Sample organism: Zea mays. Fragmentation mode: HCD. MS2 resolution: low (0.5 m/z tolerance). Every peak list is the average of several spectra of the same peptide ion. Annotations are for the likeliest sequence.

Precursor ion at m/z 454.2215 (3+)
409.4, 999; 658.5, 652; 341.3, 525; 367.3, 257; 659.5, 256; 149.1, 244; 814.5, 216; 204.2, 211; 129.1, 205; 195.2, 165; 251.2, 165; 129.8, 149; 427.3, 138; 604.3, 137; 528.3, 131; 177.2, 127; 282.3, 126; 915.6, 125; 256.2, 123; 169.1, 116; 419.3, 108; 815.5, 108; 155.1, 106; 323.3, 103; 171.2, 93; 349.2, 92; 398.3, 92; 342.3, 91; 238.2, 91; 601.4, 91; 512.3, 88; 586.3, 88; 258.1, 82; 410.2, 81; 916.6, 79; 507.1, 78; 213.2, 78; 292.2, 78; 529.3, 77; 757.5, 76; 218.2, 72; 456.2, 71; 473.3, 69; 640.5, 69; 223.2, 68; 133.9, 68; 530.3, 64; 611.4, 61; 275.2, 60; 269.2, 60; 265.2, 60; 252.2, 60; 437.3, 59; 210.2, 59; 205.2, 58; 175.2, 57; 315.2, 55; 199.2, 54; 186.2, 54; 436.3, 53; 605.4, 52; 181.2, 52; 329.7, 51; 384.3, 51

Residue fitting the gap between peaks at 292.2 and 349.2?
The two peaks differ by 57.0; this matches glycine (G), residue mass 57.0.

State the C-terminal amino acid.
The residue is lysine (K).

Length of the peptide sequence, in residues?
13 amino acid residues.

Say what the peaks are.
204.2 y2 | 341.3 y3 | 171.2 y3^2 | 601.4 y5 | 658.5 y6 | 329.7 y6^2 | 757.5 y7 | 814.5 y8 | 915.6 y9 | 507.1 y10^2 | 292.2 b2 | 349.2 b3 | 604.3 b6 | 186.2 y2-H2O | 323.3 y3-H2O | 436.3 y4-H2O | 437.3 y4-NH3 | 605.4 b6 isotope | 659.5 y6 isotope | 815.5 y8 isotope | 916.6 y9 isotope

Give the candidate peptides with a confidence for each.
MC[Carbamidomethyl]GPTGVGFLHGK (confidence 0.99)

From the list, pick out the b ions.
b2, b3 and b6.

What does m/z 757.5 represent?
m/z 757.5 is y7: the last 7 residues (VGFLHGK), charge 1+.

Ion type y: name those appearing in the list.
y2, y3, y5, y6, y7, y8, y9 and y10.